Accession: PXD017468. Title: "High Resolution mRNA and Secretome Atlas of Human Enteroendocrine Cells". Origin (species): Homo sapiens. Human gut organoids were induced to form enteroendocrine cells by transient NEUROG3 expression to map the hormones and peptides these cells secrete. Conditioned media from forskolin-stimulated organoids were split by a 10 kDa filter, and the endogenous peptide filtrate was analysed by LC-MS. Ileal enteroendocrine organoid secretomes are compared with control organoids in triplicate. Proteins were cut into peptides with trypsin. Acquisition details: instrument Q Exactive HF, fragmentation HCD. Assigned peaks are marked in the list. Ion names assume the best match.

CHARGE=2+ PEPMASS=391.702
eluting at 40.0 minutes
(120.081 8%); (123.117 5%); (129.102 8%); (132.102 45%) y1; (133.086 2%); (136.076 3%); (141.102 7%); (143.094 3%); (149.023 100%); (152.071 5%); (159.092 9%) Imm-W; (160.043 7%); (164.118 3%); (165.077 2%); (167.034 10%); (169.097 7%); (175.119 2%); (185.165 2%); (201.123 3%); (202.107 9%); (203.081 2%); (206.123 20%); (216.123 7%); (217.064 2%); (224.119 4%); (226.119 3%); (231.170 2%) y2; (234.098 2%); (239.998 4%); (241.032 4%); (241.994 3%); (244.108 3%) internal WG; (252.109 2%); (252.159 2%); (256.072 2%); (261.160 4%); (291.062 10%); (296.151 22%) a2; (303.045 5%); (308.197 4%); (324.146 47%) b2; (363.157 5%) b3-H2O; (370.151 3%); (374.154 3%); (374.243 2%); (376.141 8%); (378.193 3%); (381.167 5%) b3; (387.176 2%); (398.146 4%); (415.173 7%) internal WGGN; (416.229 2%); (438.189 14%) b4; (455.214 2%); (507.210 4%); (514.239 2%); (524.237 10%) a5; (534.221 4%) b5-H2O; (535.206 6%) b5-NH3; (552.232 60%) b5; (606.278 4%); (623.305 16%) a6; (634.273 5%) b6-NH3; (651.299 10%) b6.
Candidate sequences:
1) HWGGNVL	0.95
Modifications: none; Formula: C36H51N11O9; Calculated mass: 781.3871 Da; Bonds covered: 5 of 6; Protein: Large ribosomal subunit protein eL8 (RPL7A, P62424); Order not fixed by the main ion series: H1-W2